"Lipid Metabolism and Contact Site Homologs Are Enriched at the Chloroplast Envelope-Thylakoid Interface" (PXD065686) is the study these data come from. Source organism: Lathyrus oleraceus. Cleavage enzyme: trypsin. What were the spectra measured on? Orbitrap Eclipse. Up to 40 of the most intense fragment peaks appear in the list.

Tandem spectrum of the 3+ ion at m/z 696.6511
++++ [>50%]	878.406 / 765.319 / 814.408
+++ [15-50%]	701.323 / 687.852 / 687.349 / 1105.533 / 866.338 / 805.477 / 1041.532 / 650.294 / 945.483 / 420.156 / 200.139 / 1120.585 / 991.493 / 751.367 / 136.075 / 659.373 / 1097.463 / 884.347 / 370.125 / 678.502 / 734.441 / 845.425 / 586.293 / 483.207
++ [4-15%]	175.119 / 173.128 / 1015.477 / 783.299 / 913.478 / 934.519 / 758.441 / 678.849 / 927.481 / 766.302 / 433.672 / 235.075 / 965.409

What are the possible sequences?
SM(ox)NASFETVNILDNDM(ox)VR
Probability correct: 0.99

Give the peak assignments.
y1 at 175.119, y5 at 650.294, y6 at 765.319, y7 at 878.406, y8 at 991.493, y9 at 1105.533, b2 at 235.075, b4 at 420.156, b7 at 783.299, b8 at 884.347, b10 at 1097.463, y5-CH4SO at 586.293, y6-CH4SO at 701.323, y7-CH4SO at 814.408, y9-CH4SO at 1041.532, b8-H2O at 866.338, b9-H2O at 965.409

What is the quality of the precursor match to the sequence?
Calculated m/z: 696.6506; error: +0.7 ppm.